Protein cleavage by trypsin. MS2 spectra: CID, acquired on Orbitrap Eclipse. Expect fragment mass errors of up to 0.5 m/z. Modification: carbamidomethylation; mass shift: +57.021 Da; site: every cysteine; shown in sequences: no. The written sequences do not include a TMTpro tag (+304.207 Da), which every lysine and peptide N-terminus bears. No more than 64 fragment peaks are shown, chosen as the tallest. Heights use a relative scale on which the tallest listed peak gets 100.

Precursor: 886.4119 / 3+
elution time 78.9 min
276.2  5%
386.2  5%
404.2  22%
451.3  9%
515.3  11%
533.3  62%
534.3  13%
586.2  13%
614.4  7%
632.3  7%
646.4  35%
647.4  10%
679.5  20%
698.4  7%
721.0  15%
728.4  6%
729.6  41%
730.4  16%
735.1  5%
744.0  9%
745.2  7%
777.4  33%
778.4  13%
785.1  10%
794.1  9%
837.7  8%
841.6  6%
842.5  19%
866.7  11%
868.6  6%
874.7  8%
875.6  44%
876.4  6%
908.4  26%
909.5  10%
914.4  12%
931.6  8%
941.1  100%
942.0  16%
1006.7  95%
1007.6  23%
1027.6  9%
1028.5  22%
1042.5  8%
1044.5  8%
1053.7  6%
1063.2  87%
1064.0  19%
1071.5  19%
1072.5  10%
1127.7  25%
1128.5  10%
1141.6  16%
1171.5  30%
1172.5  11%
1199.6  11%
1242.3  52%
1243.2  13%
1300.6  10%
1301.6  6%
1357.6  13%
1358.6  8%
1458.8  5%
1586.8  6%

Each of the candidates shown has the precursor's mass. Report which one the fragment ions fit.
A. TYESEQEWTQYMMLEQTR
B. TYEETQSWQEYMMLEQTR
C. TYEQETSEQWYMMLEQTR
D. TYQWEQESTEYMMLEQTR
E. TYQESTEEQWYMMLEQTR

Best fit: A

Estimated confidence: 99%
Annotated peaks:
- y2, 276.2
- y3-H2O, 386.2
- y3, 404.2
- y4-H2O, 515.3
- y4, 533.3
- y4 iso1, 534.3
- y5, 646.4
- y5 iso1, 647.4
- b8++, 679.5
- b3, 698.4
- b9-H2O++, 721.0
- b9++, 729.6
- y11-H2O++, 735.1
- y11++, 744.0
- y6, 777.4
- y6 iso1, 778.4
- b10-H2O++, 785.1
- b10++, 794.1
- b11-H2O++, 866.7
- b11++, 875.6
- y7, 908.4
- y7 iso1, 909.5
- b5, 914.4
- b12++, 941.1
- b13++, 1006.7
- b6, 1042.5
- b14++, 1063.2
- y8, 1071.5
- y8 iso1, 1072.5
- b15++, 1127.7
- b7, 1171.5
- b7 iso1, 1172.5
- y9, 1199.6
- b17++, 1242.3
- y10, 1300.6
- y10 iso1, 1301.6
- b8, 1357.6
- b8 iso1, 1358.6
- b9, 1458.8
- b10, 1586.8